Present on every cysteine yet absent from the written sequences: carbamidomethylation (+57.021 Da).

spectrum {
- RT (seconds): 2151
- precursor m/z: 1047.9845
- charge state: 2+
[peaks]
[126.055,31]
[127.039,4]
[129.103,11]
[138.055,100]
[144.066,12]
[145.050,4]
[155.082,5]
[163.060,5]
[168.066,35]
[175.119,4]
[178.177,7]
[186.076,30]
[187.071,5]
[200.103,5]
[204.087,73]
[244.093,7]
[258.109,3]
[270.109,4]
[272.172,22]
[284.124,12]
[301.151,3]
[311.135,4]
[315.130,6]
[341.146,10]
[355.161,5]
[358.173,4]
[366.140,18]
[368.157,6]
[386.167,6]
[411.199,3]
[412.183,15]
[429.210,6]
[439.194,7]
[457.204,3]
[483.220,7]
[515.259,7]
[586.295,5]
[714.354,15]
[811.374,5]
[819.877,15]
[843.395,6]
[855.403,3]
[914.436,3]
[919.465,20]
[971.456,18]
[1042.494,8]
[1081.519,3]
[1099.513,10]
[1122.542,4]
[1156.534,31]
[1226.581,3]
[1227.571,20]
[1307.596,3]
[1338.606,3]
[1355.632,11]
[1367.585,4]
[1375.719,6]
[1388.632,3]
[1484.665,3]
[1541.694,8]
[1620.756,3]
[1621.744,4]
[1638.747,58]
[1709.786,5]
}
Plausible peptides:
* GEGAAAPGEQAGGAGAEGAAGGEPR (confidence 99%)
Modified residues: none; Intensity explained: 48%; Cleavages seen: 20 of 24; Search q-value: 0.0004; Protein's organism: Mus musculus; Neutral mass: 2093.954 Da; Cleavage: one end was not made by the enzyme; Stretches of unproven order: G1-E2, G18-A19, G21-E23
Marked peaks: 175.119 y(1), 272.172 y(2), 515.259 y(5), 586.295 y(6), 714.354 y(8), 843.395 y(9), 914.436 y(10), 971.456 y(11), 1042.494 y(12), 1099.513 y(13), 1156.534 y(14), 1227.571 y(15), 1355.632 y(16), 1484.665 y(17), 1541.694 y(18), 1638.747 y(19), 819.877 y(19)^2+, 1709.786 y(20), 855.403 y(20)^2+, 187.071 b(2), 244.093 b(3), 315.130 b(4), 386.167 b(5), 457.204 b(6), 1338.606 y(16)-NH3, 368.157 b(5)-H2O, 439.194 b(6)-H2O, 358.173 a(5), 429.210 a(6), 155.082 int PG, 200.103 int QA, 258.109 int EQ, 284.124 int PGE, 341.146 int GGEP, 355.161 int APGE, 412.183 int PGEQ, 483.220 int PGEQA

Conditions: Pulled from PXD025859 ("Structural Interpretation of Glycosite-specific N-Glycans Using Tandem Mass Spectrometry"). Experimental condition: organism: Mus musculus; material: brain; treatment: sialidase. Digestion: trypsin. The instrument in this experiment was Orbitrap Fusion Lumos; ions were fragmented by HCD.